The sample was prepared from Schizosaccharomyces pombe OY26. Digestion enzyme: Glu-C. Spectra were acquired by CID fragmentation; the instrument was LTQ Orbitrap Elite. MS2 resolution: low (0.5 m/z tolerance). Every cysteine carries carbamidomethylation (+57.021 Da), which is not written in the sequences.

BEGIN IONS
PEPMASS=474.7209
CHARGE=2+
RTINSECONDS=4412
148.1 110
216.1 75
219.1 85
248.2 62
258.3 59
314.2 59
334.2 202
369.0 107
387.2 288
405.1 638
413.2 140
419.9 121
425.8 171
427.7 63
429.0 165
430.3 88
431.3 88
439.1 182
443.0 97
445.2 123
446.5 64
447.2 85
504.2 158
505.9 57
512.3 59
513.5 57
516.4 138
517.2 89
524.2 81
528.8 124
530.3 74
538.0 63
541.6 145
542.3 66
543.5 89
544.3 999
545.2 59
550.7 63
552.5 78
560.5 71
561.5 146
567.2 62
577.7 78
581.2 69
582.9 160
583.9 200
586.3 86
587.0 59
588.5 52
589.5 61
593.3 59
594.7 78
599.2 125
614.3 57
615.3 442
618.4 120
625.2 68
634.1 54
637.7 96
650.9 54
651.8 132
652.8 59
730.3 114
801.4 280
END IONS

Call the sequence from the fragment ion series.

Converting the precursor at m/z 474.7209 (2+) to neutral mass gives 947.427 Da.

y ladder, read from the C-terminal end, beginning with water plus a proton (19.018):
y1 148.1: +129.1 = E
y2 219.1: +71.0 = A
y3 334.2: +115.1 = D
y4 405.1: +70.9 = A
y5 504.2: +99.1 = V
MH+ exceeds the last y ion by 444.2, corresponding to an unassigned stretch

b-ion ladder, read starting at the N-terminus, from a single proton (1.007):
b(n) 314.2: +313.2 = an unassigned stretch
b(n) 445.2: +131.0 = M
b(n) 544.3: +99.1 = V
b(n) 615.3: +71.0 = A
b(n) 730.3: +115.0 = D
b(n) 801.4: +71.1 = A
MH+ - H2O - last b ion: 129.0 = E

Reading, N- to C-terminus: (313.2 Da)MVADAE (unresolved stretches are given as masses).

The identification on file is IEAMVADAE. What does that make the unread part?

- IEA: calculated 313.164, observed 313.2
Whole peptide: calculated 947.427 Da, measured 947.427.

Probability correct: 0.99
Fragment annotation: y1 +E = 148.1, y2 +A = 219.1, y3 +D = 334.2, y4 +A = 405.1, y5 +V = 504.2, b3 +IEA = 314.2, b4 +M = 445.2, b5 +V = 544.3, b6 +A = 615.3, b7 +D = 730.3, b8 +A = 801.4, y4-H2O = 387.2, b5 13C = 545.2